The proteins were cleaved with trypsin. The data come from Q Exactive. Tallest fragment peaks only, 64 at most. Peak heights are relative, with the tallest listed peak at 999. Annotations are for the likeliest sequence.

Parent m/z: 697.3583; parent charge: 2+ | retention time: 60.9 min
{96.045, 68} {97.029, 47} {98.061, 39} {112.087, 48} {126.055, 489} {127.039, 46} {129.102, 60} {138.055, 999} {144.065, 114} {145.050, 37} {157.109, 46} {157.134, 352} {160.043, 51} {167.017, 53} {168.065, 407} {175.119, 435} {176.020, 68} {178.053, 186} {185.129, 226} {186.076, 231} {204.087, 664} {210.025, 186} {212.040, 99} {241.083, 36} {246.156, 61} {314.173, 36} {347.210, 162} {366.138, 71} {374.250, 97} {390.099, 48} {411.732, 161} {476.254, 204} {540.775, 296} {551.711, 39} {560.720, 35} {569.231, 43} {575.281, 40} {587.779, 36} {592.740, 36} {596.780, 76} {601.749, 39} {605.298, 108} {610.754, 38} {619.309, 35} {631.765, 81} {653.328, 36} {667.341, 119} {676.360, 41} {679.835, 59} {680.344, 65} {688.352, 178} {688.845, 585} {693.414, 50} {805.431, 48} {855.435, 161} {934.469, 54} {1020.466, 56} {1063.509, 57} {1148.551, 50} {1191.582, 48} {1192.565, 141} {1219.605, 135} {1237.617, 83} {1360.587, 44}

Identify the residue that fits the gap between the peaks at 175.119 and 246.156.
Gap 71.037: alanine (A), residue mass 71.037.

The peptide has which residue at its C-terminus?
R, that is, arginine.

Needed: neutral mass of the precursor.
1392.702 Da, which is the difference m/z − 1.00728 multiplied by 2.

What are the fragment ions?
ion	m/z
immonium R-NH3	112.087
y1-H2O	157.109
a2	157.134
y1	175.119
b2	185.129
y2	246.156
b3	314.173
y5^2	347.210
y3	374.250
y6^2	411.732
y7^2	476.254
y8^2	540.775
y9-NH3^2	596.780
y9^2	605.298
y10-NH3^2	653.328
p-H2O^2	688.352
p-NH3^2	688.845
y5	693.414
y6-NH3	805.431
y7-NH3	934.469
b8	1020.466
y8-NH3	1063.509
b9	1148.551
y9-H2O	1191.582
y9-NH3	1192.565
b10	1219.605

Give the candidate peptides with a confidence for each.
AIEEEEYRKAR (99%)

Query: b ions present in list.
b2, b3, b8, b9 and b10.

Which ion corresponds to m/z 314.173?
Peak at m/z 314.173, assigned b3: the first 3 residues (AIE), charge 1+.

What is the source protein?
Ribonuclease Z, chloroplastic (LOC104210754, A0A1U7UZ54, Nicotiana sylvestris), residues 65 to 75 (other genes whose proteins hold it: 1).